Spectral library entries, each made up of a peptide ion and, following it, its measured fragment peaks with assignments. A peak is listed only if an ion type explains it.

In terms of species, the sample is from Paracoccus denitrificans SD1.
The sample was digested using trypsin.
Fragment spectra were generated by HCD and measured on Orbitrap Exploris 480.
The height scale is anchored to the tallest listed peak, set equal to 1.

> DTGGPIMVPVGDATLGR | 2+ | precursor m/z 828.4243
x 1325.723 abundance 0.04 assignment y13, x 1228.673 abundance 0.03 assignment y12, x 1115.587 abundance 0.21 assignment y11, x 984.546 abundance 0.27 assignment y10, x 885.478 abundance 1.00 assignment y9, x 868.446 abundance 0.02 assignment y9-NH3, x 867.464 abundance 0.02 assignment y9-H2O, x 788.424 abundance 0.02 assignment y8,
x 771.368 abundance 0.05 assignment b8, x 753.361 abundance 0.04 assignment b8-H2O, x 743.379 abundance 0.02 assignment a8, x 689.357 abundance 0.04 assignment y7, x 672.302 abundance 0.08 assignment b7, x 663.364 abundance 0.02 assignment y13++, x 654.287 abundance 0.03 assignment b7-H2O, x 644.307 abundance 0.02 assignment a7,
x 541.262 abundance 0.08 assignment b6, x 523.251 abundance 0.05 assignment b6-H2O, x 517.309 abundance 0.07 assignment y5, x 513.267 abundance 0.04 assignment a6, x 441.253 abundance 0.04 assignment int PIMV, x 428.177 abundance 0.03 assignment b5, x 342.184 abundance 0.06 assignment int PIM, x 331.125 abundance 0.03 assignment b4,
x 325.186 abundance 0.02 assignment int GGPI, x 268.166 abundance 0.02 assignment int GPI, x 232.140 abundance 0.02 assignment y2, x 211.144 abundance 0.04 assignment int PI, x 183.149 abundance 0.07 assignment int PI-CO
Certainty: 99%